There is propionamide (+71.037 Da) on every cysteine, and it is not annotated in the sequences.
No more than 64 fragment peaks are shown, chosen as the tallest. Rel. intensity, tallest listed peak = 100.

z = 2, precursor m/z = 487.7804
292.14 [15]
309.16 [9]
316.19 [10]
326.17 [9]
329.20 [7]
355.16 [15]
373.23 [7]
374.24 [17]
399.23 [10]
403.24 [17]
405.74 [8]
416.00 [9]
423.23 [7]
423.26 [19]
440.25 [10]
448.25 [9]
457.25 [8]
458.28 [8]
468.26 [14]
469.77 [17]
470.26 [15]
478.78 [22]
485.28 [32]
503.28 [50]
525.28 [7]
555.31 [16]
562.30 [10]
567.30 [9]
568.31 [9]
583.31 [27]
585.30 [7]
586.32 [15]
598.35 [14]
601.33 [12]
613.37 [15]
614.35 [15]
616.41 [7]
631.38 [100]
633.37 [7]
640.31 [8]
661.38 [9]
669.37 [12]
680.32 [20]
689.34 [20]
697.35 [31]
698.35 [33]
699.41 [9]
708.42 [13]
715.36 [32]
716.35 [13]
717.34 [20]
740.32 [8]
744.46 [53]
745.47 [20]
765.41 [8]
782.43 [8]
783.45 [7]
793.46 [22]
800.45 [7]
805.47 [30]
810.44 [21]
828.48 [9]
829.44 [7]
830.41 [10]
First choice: ETIKENIK, firm
Modifications: none; Calculated monoisotopic mass: 973.5444 Da; Intensity explained: 45%; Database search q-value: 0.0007; From protein: WD repeat-containing protein 7 (WDR7, Q9Y4E6); Location: 748-755; Measured neutral mass: 973.546 Da; Order not shown by the fragments: I7-K8
Peak annotations: y(5)++ 316.19, b(3)-H2O 326.17, y(3) 374.24, y(7)++ 423.26, precursor-H2O++ 478.78, y(4)-H2O 485.28, y(4) 503.28, b(5)-H2O 583.31, b(5) 601.33, y(5)-H2O 613.37, y(5)-NH3 614.35, y(5) 631.38, b(6)-H2O 697.35, b(6) 715.36, y(6) 744.46, b(7)-H2O 810.44, y(7)-NH3 828.48

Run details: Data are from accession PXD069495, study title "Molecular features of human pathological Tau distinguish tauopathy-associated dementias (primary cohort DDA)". Sample: Homo sapiens. Experimental condition: material: cerebral cortex; clinical group: Alzheimer disease; extract: sarkosyl-insoluble fraction. The protease here was trypsin. What were the spectra measured on? timsTOF Pro.